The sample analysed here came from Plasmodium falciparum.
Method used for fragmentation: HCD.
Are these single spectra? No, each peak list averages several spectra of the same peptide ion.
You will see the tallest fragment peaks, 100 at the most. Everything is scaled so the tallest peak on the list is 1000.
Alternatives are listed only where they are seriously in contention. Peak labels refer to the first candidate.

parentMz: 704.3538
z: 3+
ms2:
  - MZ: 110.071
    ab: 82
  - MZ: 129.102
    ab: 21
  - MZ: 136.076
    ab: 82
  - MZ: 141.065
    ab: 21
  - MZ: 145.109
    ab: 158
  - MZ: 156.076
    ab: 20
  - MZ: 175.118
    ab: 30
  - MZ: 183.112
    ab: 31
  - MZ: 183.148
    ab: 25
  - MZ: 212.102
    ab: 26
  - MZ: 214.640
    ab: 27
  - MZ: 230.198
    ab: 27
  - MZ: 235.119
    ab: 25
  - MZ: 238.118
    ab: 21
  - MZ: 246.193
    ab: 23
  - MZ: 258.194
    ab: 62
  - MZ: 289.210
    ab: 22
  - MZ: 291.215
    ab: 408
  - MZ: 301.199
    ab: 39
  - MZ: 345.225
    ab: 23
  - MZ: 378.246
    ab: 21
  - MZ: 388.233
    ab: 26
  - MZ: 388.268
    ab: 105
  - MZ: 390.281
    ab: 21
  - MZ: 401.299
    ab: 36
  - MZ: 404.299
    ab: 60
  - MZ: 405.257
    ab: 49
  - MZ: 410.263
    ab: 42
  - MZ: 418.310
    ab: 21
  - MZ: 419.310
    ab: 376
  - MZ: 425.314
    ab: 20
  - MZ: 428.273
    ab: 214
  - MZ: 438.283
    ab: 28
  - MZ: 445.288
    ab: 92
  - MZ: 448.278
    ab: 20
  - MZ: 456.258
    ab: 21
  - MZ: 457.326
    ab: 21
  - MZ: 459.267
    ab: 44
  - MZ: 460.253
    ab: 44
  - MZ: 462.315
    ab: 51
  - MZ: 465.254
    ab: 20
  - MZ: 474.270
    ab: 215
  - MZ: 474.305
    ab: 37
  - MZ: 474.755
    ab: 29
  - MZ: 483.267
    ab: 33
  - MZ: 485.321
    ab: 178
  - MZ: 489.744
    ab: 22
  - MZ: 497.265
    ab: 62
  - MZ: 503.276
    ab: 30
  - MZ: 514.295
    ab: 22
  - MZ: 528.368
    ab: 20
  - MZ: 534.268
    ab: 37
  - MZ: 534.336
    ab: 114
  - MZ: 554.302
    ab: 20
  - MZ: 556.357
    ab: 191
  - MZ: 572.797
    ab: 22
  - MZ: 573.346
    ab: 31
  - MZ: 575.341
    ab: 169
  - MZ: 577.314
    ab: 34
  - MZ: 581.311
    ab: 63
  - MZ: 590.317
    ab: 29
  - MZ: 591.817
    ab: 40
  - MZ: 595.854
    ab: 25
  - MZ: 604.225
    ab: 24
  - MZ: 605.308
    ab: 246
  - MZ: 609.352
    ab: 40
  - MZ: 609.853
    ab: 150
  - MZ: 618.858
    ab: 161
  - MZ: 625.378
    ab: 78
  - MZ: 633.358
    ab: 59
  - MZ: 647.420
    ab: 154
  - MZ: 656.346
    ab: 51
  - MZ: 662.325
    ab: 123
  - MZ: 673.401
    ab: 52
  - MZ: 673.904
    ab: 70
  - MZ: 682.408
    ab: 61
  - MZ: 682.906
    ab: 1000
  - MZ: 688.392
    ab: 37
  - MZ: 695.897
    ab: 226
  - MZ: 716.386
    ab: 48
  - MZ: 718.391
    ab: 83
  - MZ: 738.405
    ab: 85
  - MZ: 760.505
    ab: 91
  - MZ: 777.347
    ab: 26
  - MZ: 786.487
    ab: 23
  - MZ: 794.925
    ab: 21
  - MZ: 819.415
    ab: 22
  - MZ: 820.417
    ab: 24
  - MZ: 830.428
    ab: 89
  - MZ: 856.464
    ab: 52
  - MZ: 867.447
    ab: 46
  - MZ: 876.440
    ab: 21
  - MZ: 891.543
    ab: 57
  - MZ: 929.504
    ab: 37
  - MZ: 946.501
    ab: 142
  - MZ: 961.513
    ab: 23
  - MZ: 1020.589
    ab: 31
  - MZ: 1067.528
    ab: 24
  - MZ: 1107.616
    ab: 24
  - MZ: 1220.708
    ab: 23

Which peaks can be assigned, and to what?
y1+ +K(itraq4) 291.215, y2+ +H 428.273, y2++ 214.640, y3+ +F 575.341, y4+ +Y 738.405, y5+ +E 867.447, y7+ +AE 1067.528, y7++ 534.268, b1+ +(itraq4)-I 258.194, b3+ +LN 485.321, b4+ +A 556.357, b5+ +C(cam) 716.386, b6+ +N 830.428, b7+ +V 929.504, y2-H2O+ 410.263, y6-H2O++ 489.744, a1+ 230.198, a3+ 457.326, a4+ 528.368, a5+ 688.392, H immonium 110.071, Y immonium 136.076, cleaved tag 145.109

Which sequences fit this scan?
(itraq4)-ILNAC(cam)NVDAEEYFHK(itraq4) (secure, 99%)

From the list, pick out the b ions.
b1, b3, b4, b5, b6 and b7.